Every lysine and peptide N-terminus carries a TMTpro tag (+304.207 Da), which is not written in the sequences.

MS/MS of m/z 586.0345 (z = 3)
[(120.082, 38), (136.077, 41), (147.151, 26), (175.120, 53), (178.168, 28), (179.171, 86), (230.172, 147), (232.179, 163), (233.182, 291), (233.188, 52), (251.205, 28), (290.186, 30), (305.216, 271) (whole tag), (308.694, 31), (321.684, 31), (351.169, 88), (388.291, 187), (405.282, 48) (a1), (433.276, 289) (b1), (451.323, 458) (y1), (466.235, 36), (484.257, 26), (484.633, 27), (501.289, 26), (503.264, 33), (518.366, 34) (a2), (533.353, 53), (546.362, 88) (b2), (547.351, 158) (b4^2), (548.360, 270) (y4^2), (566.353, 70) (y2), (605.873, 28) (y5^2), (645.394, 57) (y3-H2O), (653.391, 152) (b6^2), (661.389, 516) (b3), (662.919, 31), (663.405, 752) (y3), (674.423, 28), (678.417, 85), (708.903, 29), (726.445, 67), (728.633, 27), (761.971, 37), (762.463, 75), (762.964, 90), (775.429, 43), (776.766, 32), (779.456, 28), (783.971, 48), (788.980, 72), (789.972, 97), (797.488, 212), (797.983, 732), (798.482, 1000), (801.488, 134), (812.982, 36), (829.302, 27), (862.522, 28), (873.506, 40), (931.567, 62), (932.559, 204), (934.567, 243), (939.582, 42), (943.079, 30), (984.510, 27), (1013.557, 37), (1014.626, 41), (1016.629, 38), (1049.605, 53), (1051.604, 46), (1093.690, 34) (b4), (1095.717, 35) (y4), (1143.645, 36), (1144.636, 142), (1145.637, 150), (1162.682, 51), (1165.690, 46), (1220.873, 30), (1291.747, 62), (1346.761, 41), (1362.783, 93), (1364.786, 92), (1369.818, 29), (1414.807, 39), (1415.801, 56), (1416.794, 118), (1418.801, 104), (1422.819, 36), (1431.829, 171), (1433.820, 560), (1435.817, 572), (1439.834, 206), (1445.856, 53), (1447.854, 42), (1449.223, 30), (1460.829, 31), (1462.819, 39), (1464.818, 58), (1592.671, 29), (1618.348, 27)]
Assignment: QLDKPDK, 0.99
Modified residues: only the fixed ones | Error: +5.9 ppm | Intensity explained: 28% | Bonds covered: 6 of 6 | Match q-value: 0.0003 | Protein's organism: Mus musculus | Residues the ladder does not order: none

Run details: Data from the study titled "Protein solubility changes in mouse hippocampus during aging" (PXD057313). organism=Mus musculus. Experimental condition: run type: fraction series; material: hippocampus; fraction: 1. Proteins were cut into peptides with trypsin. MS2 spectra: HCD, acquired on Orbitrap Exploris 480.